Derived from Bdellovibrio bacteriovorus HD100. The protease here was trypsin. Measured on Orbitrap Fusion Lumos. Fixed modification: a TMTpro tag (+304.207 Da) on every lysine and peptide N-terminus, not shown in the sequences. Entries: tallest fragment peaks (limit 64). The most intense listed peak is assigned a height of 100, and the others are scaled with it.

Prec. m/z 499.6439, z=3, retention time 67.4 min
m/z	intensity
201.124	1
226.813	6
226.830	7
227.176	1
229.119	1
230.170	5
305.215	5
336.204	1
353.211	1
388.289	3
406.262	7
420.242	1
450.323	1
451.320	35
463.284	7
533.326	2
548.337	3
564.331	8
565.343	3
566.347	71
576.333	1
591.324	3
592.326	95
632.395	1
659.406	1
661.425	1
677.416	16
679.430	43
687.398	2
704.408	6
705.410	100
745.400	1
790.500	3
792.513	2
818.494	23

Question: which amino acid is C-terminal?
Lysine, i.e. K.

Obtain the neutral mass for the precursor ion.
Evaluating 3 × (m/z − 1.00728) gives 1495.910 Da.

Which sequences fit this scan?
TGELILDK
How sure: almost certain

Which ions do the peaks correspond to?
ion	m/z
y1	451.320
y2	566.347
y3	679.430
y4	792.513
b1	406.262
b2	463.284
b3	592.326
b4	705.410
b5	818.494
y2-H2O	548.337
y3-H2O	661.425
b4-H2O	687.398
a3	564.331
a4	677.416
a5	790.500
int. LD-CO	201.124
int. LI	227.176
int. LD	229.119
intact tag	305.215

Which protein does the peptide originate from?
carbonic anhydrase (Bd1735, Q6MMA1), residues 217 to 224.